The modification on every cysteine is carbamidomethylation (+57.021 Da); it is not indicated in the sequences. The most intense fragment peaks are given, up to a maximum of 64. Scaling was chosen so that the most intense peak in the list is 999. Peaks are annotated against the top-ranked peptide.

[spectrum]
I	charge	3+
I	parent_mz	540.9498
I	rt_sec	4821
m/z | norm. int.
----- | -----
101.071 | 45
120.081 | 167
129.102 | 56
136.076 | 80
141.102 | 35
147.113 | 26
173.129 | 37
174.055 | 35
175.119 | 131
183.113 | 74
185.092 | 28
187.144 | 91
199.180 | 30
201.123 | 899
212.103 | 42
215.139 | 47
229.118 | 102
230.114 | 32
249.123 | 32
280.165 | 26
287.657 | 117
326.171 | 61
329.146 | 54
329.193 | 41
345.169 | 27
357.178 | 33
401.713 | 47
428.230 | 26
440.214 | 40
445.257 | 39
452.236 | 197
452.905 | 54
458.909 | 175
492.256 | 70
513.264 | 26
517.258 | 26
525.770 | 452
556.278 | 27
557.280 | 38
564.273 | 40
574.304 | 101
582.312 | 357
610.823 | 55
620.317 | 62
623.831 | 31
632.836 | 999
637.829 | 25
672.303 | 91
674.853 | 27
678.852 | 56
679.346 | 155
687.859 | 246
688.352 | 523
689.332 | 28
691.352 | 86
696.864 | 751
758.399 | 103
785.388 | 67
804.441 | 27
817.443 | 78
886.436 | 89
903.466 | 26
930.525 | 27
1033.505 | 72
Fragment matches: y1 (175.119), y4 (574.304), y4++ (287.657), y5 (689.332), y5++ (345.169), y6++ (401.713), y7 (903.466), y7++ (452.236), y8++ (525.770), y9++ (582.312), y10++ (632.836), y11++ (696.864), b2 (229.118), b3 (357.178), y4-NH3 (557.280), y5-NH3 (672.303), y6-NH3 (785.388), y7-NH3 (886.436), y8-NH3 (1033.505), y8-NH3++ (517.258), y10-H2O++ (623.831), y11-H2O++ (687.859), y11-NH3++ (688.352), b4-H2O (440.214), a2 (201.123), TL-CO internal (187.144), QT-H2O internal (212.103), TL internal (215.139), QT internal (230.114), FT internal (249.123), Imm-Q (101.071), Imm-F (120.081)
Proposed peptide: DLQTLFTLDENRR (99%)
Formula: C69H113N21O24
Calculated monoisotopic mass: 1619.8267 Da
Precursor error: +0.5 ppm
Share of listed intensity explained: 77%
Bonds covered: 9 of 12
Neutral mass: 1619.828 Da

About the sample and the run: Sampled organism(s): Lathyrus oleraceus. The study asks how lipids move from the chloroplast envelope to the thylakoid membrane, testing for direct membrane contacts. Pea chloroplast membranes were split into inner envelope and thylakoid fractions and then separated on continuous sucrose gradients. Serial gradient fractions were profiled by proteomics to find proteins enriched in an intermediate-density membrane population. Sample conditions: material: chloroplast membrane fraction; extract: sucrose gradient membrane fraction, in-gel tryptic digest. Cleavage enzyme: trypsin. Instrument = Orbitrap Eclipse.